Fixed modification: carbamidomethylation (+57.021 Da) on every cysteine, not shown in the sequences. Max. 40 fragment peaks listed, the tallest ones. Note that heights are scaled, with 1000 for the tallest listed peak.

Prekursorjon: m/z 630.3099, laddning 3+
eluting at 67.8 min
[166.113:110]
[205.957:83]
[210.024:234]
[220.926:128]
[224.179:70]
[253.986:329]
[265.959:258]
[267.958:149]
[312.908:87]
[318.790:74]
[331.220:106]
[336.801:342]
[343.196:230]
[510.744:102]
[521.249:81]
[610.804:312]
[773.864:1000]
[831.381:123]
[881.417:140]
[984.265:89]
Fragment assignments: [(166.113, "y2^2+"), (331.220, "y2"), (343.196, "b3"), (510.744, "y8^2+"), (610.804, "y10^2+"), (773.864, "y13^2+"), (831.381, "y14^2+")]
Assignment: KVDPNDLSPQFDSDRR
Match confidence: good
Monoisotopic mass: 1887.9075 Da
Precursor error: +0.2 ppm
Matched intensity: 49%
Bonds covered: 5 of 15
Order taken from the database: K1-V2, P4-D6, L7-S8, P9-D14

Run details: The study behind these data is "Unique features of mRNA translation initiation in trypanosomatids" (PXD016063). Organisms in this study: Leishmania tarentolae and Trypanosoma cruzi strain CL Brener. Digested with trypsin. MS/MS acquired on Q Exactive.